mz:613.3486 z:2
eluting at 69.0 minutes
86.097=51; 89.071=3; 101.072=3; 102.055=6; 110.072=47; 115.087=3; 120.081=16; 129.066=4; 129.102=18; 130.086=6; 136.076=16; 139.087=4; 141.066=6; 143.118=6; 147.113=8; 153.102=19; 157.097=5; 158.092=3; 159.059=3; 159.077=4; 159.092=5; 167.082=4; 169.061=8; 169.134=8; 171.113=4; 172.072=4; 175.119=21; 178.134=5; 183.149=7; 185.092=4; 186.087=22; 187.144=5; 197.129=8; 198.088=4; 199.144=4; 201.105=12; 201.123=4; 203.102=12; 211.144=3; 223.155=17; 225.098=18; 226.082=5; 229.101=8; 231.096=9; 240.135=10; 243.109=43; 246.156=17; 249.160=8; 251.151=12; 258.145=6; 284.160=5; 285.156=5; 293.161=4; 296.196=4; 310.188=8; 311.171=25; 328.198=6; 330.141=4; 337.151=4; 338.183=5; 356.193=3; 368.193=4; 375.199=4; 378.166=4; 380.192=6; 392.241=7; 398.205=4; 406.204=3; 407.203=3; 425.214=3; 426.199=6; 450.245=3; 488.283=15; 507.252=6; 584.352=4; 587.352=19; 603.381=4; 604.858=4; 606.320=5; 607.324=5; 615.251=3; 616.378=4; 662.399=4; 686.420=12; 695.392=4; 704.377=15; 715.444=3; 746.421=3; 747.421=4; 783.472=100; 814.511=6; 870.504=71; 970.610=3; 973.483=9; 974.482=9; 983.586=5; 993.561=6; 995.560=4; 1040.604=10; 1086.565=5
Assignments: y1 at 175.119; y2 at 246.156; y3 at 375.199; y4 at 488.283; y5 at 587.352; y6 at 686.420; y7 at 783.472; y7^2 at 392.241; y8 at 870.504; y9 at 983.586; y10 at 1040.604; b2 at 186.087; b3 at 243.109; b4 at 356.193; b2-NH3 at 169.061; b3-H2O at 225.098; b3-NH3 at 226.082; b4-H2O at 338.183; b5-H2O at 425.214; b5-NH3 at 426.199; a2 at 158.092; a4 at 328.198; internal-GL-CO at 143.118; internal-SP-CO at 157.097; internal-SP-H2O at 167.082; internal-PV-CO at 169.134; internal-GL at 171.113; internal-NG at 172.072; internal-SP at 185.092; internal-PV at 197.129; internal-VV at 199.144; internal-LS at 201.123; internal-GLS-H2O at 240.135; internal-GLS at 258.145; internal-SPV at 284.160; internal-NGL at 285.156; internal-PVV at 296.196; L/I immonium at 86.097; E immonium at 102.055
Candidate peptides: {"ANGLSPVVLEAR": "high"}
Calculated monoisotopic mass: 1224.6826 Da
Mass error: +0.0 ppm
Share of listed intensity explained: 54%
Cleavages seen: 10 of 11
Protein match: Amine oxidase (mao, A0A8C4HZF0)
Precursor neutral mass: 1224.683 Da
Order taken from the database: A1-N2

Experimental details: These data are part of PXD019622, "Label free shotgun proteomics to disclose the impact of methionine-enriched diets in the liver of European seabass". The sample material stems from Dicentrarchus labrax. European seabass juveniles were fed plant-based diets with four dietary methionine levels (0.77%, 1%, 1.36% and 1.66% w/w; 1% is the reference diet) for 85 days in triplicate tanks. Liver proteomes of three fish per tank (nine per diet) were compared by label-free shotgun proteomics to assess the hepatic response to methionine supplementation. Digested with trypsin. The mass spectrometer was Q Exactive.